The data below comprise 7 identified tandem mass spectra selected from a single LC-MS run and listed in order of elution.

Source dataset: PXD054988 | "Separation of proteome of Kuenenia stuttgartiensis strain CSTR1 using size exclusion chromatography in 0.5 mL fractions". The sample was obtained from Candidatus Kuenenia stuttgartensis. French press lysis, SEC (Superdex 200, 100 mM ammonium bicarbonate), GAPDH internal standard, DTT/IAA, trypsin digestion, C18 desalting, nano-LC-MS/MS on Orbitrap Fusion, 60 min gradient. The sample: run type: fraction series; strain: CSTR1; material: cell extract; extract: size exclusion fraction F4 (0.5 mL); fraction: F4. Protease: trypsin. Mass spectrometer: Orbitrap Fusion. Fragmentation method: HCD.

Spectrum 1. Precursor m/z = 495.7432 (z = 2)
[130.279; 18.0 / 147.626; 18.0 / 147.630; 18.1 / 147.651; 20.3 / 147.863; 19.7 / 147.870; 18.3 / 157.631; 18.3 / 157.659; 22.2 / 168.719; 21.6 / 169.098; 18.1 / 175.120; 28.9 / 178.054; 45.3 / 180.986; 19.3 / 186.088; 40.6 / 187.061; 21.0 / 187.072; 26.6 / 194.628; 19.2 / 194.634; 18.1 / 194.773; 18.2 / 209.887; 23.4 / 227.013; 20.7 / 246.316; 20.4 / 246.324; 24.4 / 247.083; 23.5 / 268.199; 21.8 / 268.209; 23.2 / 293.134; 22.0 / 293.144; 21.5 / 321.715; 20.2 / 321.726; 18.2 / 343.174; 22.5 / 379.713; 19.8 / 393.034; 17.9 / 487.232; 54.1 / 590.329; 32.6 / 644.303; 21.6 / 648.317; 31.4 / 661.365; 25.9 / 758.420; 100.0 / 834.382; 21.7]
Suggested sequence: RADAIC(cam)ER (fairly confident)
Molecular formula: C38H67N15O14S
Taxon: Kuenenia stuttgartiensis
Peak assignments:
[130.279; 18.0 [?] / 147.626; 18.0 [?] / 147.630; 18.1 [?] / 147.651; 20.3 [?] / 147.863; 19.7 [?] / 147.870; 18.3 [?] / 157.631; 18.3 [?] / 157.659; 22.2 [?] / 168.719; 21.6 [?] / 169.098; 18.1 [?] / 175.120; 28.9 [y1+] / 178.054; 45.3 [?] / 180.986; 19.3 [?] / 186.088; 40.6 [?] / 187.061; 21.0 [?] / 187.072; 26.6 [?] / 194.628; 19.2 [?] / 194.634; 18.1 [?] / 194.773; 18.2 [?] / 209.887; 23.4 [?] / 227.013; 20.7 [?] / 246.316; 20.4 [?] / 246.324; 24.4 [?] / 247.083; 23.5 [?] / 268.199; 21.8 [?] / 268.209; 23.2 [?] / 293.134; 22.0 [?] / 293.144; 21.5 [?] / 321.715; 20.2 [?] / 321.726; 18.2 [?] / 343.174; 22.5 [b3+] / 379.713; 19.8 [?] / 393.034; 17.9 [?] / 487.232; 54.1 [precursor-NH3++] / 590.329; 32.6 [?] / 644.303; 21.6 [?] / 648.317; 31.4 [y5+] / 661.365; 25.9 [?] / 758.420; 100.0 [?] / 834.382; 21.7 [y7+]]

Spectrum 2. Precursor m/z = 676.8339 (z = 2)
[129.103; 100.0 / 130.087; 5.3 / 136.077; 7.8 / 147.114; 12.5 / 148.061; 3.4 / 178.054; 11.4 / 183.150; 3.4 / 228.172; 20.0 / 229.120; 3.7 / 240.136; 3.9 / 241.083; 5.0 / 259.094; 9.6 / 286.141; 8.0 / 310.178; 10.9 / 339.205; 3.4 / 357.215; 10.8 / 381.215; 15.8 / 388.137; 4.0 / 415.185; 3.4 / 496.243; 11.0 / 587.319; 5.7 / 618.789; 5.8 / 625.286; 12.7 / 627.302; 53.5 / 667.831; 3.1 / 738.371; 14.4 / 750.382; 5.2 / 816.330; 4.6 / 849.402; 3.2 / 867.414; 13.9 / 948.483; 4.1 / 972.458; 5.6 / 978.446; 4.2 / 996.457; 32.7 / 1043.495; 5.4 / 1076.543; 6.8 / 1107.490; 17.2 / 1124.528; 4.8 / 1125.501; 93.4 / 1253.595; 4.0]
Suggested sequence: VKEEEIEDAYK (confident)
Molecular formula: C59H93N13O23
Taxon: Kuenenia stuttgartiensis
Peak assignments:
[129.103; 100.0 [y1-H2O+] / 130.087; 5.3 [y1-NH3+] / 136.077; 7.8 [Y immonium] / 147.114; 12.5 [y1+] / 148.061; 3.4 [?] / 178.054; 11.4 [?] / 183.150; 3.4 [?] / 228.172; 20.0 [b2+] / 229.120; 3.7 [?] / 240.136; 3.9 [?] / 241.083; 5.0 [EE-H2O internal] / 259.094; 9.6 [EE internal] / 286.141; 8.0 [?] / 310.178; 10.9 [y2+] / 339.205; 3.4 [b3-H2O+] / 357.215; 10.8 [b3+] / 381.215; 15.8 [y3+] / 388.137; 4.0 [EEE internal] / 415.185; 3.4 [?] / 496.243; 11.0 [y4+] / 587.319; 5.7 [?] / 618.789; 5.8 [y10-NH3++] / 625.286; 12.7 [y5+] / 627.302; 53.5 [y10++] / 667.831; 3.1 [precursor-H2O++] / 738.371; 14.4 [y6+] / 750.382; 5.2 [?] / 816.330; 4.6 [?] / 849.402; 3.2 [y7-H2O+] / 867.414; 13.9 [y7+] / 948.483; 4.1 [?] / 972.458; 5.6 [b8+] / 978.446; 4.2 [y8-H2O+] / 996.457; 32.7 [y8+] / 1043.495; 5.4 [b9+] / 1076.543; 6.8 [?] / 1107.490; 17.2 [y9-H2O+] / 1124.528; 4.8 [?] / 1125.501; 93.4 [y9+] / 1253.595; 4.0 [y10+]]

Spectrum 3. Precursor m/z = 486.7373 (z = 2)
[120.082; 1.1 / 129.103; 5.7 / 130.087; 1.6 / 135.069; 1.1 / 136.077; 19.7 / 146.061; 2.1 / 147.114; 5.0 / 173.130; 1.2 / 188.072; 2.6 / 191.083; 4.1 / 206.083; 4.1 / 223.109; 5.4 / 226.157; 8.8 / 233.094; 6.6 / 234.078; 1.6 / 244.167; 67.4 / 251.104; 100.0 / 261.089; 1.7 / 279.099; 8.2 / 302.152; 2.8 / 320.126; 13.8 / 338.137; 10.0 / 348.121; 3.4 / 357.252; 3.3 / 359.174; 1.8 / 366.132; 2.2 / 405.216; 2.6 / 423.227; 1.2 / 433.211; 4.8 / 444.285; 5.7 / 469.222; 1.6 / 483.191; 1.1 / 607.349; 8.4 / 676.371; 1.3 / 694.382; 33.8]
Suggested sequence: DYSYSIPK (confident)
Molecular formula: C45H65N9O15
Taxon: Kuenenia stuttgartiensis
Peak assignments:
[120.082; 1.1 [?] / 129.103; 5.7 [y1-H2O+] / 130.087; 1.6 [y1-NH3+] / 135.069; 1.1 [?] / 136.077; 19.7 [Y immonium] / 146.061; 2.1 [?] / 147.114; 5.0 [y1+] / 173.130; 1.2 [?] / 188.072; 2.6 [?] / 191.083; 4.1 [?] / 206.083; 4.1 [?] / 223.109; 5.4 [?] / 226.157; 8.8 [y2-H2O+] / 233.094; 6.6 [?] / 234.078; 1.6 [?] / 244.167; 67.4 [y2+] / 251.104; 100.0 [a2+] / 261.089; 1.7 [b2-H2O+] / 279.099; 8.2 [b2+] / 302.152; 2.8 [?] / 320.126; 13.8 [?] / 338.137; 10.0 [a3+] / 348.121; 3.4 [b3-H2O+] / 357.252; 3.3 [y3+] / 359.174; 1.8 [?] / 366.132; 2.2 [b3+] / 405.216; 2.6 [?] / 423.227; 1.2 [?] / 433.211; 4.8 [?] / 444.285; 5.7 [y4+] / 469.222; 1.6 [?] / 483.191; 1.1 [?] / 607.349; 8.4 [y5+] / 676.371; 1.3 [y6-H2O+] / 694.382; 33.8 [y6+]]

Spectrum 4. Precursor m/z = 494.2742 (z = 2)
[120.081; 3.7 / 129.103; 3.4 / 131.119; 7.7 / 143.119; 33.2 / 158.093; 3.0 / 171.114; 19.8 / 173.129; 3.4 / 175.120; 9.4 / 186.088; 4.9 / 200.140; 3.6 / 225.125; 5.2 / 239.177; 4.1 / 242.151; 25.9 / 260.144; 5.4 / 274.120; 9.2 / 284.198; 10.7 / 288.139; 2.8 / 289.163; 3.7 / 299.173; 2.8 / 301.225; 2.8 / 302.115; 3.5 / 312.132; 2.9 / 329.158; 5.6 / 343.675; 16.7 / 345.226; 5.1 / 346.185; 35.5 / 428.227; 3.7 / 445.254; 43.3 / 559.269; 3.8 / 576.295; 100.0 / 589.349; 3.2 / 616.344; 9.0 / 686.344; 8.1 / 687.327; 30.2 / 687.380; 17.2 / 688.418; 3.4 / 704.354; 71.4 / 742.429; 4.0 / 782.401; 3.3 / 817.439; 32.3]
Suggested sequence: GLLQMVGNR (confident)
Molecular formula: C41H74N14O12S
Taxon: Kuenenia stuttgartiensis
Peak assignments:
[120.081; 3.7 [?] / 129.103; 3.4 [?] / 131.119; 7.7 [?] / 143.119; 33.2 [a2+] / 158.093; 3.0 [y1-NH3+] / 171.114; 19.8 [b2+] / 173.129; 3.4 [?] / 175.120; 9.4 [y1+] / 186.088; 4.9 [?] / 200.140; 3.6 [?] / 225.125; 5.2 [?] / 239.177; 4.1 [?] / 242.151; 25.9 [LQ internal] / 260.144; 5.4 [?] / 274.120; 9.2 [?] / 284.198; 10.7 [b3+] / 288.139; 2.8 [MVG internal] / 289.163; 3.7 [y2+] / 299.173; 2.8 [?] / 301.225; 2.8 [?] / 302.115; 3.5 [?] / 312.132; 2.9 [?] / 329.158; 5.6 [y3-NH3+] / 343.675; 16.7 [?] / 345.226; 5.1 [?] / 346.185; 35.5 [y3+] / 428.227; 3.7 [y4-NH3+] / 445.254; 43.3 [y4+] / 559.269; 3.8 [y5-NH3+] / 576.295; 100.0 [y5+] / 589.349; 3.2 [?] / 616.344; 9.0 [?] / 686.344; 8.1 [?] / 687.327; 30.2 [y6-NH3+] / 687.380; 17.2 [?] / 688.418; 3.4 [?] / 704.354; 71.4 [y6+] / 742.429; 4.0 [?] / 782.401; 3.3 [?] / 817.439; 32.3 [y7+]]

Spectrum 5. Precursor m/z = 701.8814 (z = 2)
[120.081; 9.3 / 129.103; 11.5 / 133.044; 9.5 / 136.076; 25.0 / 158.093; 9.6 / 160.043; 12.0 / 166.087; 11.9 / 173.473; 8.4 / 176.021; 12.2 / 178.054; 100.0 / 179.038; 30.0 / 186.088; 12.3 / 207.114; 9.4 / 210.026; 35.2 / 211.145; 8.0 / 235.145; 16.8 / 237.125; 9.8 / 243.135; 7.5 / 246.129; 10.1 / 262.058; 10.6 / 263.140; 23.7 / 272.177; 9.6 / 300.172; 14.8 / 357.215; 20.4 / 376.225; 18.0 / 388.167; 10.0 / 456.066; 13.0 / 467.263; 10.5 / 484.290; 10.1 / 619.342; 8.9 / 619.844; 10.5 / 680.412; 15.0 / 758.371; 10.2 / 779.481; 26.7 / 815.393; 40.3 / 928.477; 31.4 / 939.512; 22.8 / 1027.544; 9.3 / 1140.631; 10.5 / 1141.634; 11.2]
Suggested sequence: YVLVLGPDELER (fairly confident)
Molecular formula: C64H103N15O20
Taxon: Kuenenia stuttgartiensis
Peak assignments:
[120.081; 9.3 [?] / 129.103; 11.5 [?] / 133.044; 9.5 [?] / 136.076; 25.0 [Y immonium] / 158.093; 9.6 [y1-NH3+] / 160.043; 12.0 [?] / 166.087; 11.9 [?] / 173.473; 8.4 [?] / 176.021; 12.2 [?] / 178.054; 100.0 [?] / 179.038; 30.0 [?] / 186.088; 12.3 [?] / 207.114; 9.4 [?] / 210.026; 35.2 [?] / 211.145; 8.0 [?] / 235.145; 16.8 [a2+] / 237.125; 9.8 [?] / 243.135; 7.5 [?] / 246.129; 10.1 [?] / 262.058; 10.6 [?] / 263.140; 23.7 [b2+] / 272.177; 9.6 [?] / 300.172; 14.8 [?] / 357.215; 20.4 [?] / 376.225; 18.0 [b3+] / 388.167; 10.0 [?] / 456.066; 13.0 [?] / 467.263; 10.5 [?] / 484.290; 10.1 [?] / 619.342; 8.9 [?] / 619.844; 10.5 [?] / 680.412; 15.0 [?] / 758.371; 10.2 [y6+] / 779.481; 26.7 [?] / 815.393; 40.3 [y7+] / 928.477; 31.4 [y8+] / 939.512; 22.8 [?] / 1027.544; 9.3 [y9+] / 1140.631; 10.5 [y10+] / 1141.634; 11.2 [y10+ 13C]]

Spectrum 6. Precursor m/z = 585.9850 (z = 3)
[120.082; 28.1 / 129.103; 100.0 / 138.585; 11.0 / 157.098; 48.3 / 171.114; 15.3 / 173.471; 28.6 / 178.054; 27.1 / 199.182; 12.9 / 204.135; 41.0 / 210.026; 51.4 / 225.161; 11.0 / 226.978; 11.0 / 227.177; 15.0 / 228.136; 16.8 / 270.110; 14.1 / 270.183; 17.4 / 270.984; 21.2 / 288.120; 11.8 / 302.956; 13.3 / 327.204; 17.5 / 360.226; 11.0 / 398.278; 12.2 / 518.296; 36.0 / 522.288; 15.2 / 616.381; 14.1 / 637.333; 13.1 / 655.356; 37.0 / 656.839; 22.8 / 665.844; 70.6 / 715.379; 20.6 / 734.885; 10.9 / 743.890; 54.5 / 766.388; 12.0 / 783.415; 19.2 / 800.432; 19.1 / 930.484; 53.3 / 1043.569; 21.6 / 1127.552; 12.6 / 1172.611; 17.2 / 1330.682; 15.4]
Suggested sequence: GVLGVGTELFQHGTGVGK (confident)
Molecular formula: C78H126N22O24
Peak assignments:
[120.082; 28.1 [F immonium] / 129.103; 100.0 [a2+] / 138.585; 11.0 [?] / 157.098; 48.3 [b2+] / 171.114; 15.3 [LG internal] / 173.471; 28.6 [?] / 178.054; 27.1 [?] / 199.182; 12.9 [?] / 204.135; 41.0 [y2+] / 210.026; 51.4 [?] / 225.161; 11.0 [?] / 226.978; 11.0 [?] / 227.177; 15.0 [?] / 228.136; 16.8 [?] / 270.110; 14.1 [GTE-H2O internal] / 270.183; 17.4 [b3+] / 270.984; 21.2 [?] / 288.120; 11.8 [GTE internal] / 302.956; 13.3 [?] / 327.204; 17.5 [b4+] / 360.226; 11.0 [y4+] / 398.278; 12.2 [?] / 518.296; 36.0 [y6+] / 522.288; 15.2 [y10++] / 616.381; 14.1 [?] / 637.333; 13.1 [y12++] / 655.356; 37.0 [y7+] / 656.839; 22.8 [y13-H2O++] / 665.844; 70.6 [y13++] / 715.379; 20.6 [y14++] / 734.885; 10.9 [y15-H2O++] / 743.890; 54.5 [y15++] / 766.388; 12.0 [y8-NH3+] / 783.415; 19.2 [y8+] / 800.432; 19.1 [y16++] / 930.484; 53.3 [y9+] / 1043.569; 21.6 [y10+] / 1127.552; 12.6 [?] / 1172.611; 17.2 [y11+] / 1330.682; 15.4 [y13+]]

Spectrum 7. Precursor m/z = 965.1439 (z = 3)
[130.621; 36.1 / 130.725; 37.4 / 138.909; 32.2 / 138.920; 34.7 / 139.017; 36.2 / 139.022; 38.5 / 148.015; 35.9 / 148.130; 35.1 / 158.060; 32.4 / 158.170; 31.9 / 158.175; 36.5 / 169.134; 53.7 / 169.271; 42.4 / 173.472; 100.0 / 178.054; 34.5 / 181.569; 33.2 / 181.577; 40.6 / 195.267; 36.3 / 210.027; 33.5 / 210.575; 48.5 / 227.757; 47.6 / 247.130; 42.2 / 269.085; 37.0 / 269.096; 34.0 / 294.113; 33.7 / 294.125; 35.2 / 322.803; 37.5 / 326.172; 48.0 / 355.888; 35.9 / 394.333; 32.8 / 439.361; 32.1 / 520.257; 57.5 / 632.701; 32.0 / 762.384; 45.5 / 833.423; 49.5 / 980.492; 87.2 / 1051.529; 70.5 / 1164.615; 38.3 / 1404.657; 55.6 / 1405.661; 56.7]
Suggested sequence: KAEPYIETEIDDPVEIAFAELMQNK (fairly confident)
Molecular formula: C129H201N29O44S
Taxon: Kuenenia stuttgartiensis
Peak assignments:
[130.621; 36.1 [?] / 130.725; 37.4 [?] / 138.909; 32.2 [?] / 138.920; 34.7 [?] / 139.017; 36.2 [?] / 139.022; 38.5 [?] / 148.015; 35.9 [?] / 148.130; 35.1 [?] / 158.060; 32.4 [?] / 158.170; 31.9 [?] / 158.175; 36.5 [?] / 169.134; 53.7 [?] / 169.271; 42.4 [?] / 173.472; 100.0 [?] / 178.054; 34.5 [?] / 181.569; 33.2 [?] / 181.577; 40.6 [?] / 195.267; 36.3 [?] / 210.027; 33.5 [?] / 210.575; 48.5 [?] / 227.757; 47.6 [?] / 247.130; 42.2 [?] / 269.085; 37.0 [?] / 269.096; 34.0 [?] / 294.113; 33.7 [?] / 294.125; 35.2 [?] / 322.803; 37.5 [?] / 326.172; 48.0 [PVE internal] / 355.888; 35.9 [?] / 394.333; 32.8 [?] / 439.361; 32.1 [?] / 520.257; 57.5 [y4+] / 632.701; 32.0 [?] / 762.384; 45.5 [y6+] / 833.423; 49.5 [y7+] / 980.492; 87.2 [y8+] / 1051.529; 70.5 [y9+] / 1164.615; 38.3 [y10+] / 1404.657; 55.6 [b12+] / 1405.661; 56.7 [b12+ 13C]]